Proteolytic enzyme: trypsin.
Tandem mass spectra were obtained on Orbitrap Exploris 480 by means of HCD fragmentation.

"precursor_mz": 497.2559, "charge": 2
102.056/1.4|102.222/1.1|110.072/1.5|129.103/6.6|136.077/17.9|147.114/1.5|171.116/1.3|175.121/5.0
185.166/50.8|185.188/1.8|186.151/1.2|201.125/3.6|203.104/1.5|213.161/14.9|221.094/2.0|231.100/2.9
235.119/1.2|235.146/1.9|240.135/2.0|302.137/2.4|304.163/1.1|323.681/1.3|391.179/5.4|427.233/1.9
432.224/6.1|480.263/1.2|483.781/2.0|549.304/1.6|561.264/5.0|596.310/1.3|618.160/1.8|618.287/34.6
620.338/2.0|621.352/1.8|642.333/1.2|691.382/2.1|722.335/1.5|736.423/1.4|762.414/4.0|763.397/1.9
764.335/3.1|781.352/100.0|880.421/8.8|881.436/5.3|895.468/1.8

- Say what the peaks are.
  y1 = 175.121, y2 = 304.163, y3 = 432.224, y4 = 561.264, y5 = 618.287, y6 = 781.352, y6(2+) = 391.179, y7 = 880.421, b2 = 213.161, a2 = 185.166, internal-YG = 221.094, immonium E = 102.056, immonium Y = 136.077

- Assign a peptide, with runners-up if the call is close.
  LVYGEQER
Probability correct: 99%

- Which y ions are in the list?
  y1, y2, y3, y4, y5, y6 and y7.

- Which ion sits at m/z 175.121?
  Peak at m/z 175.121, assigned y1: the last residue (R), charge 1+.

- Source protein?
  Methylenetetrahydrofolate--tRNA-(uracil-5-)-methyltransferase TrmFO (trmFO, A0A4P6HJ63, Solidesulfovibrio carbinolicus), residues 287 to 294.

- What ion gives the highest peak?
  You are looking at y6 at m/z 781.352, which corresponds to the last 6 residues (YGEQER), charge 1+.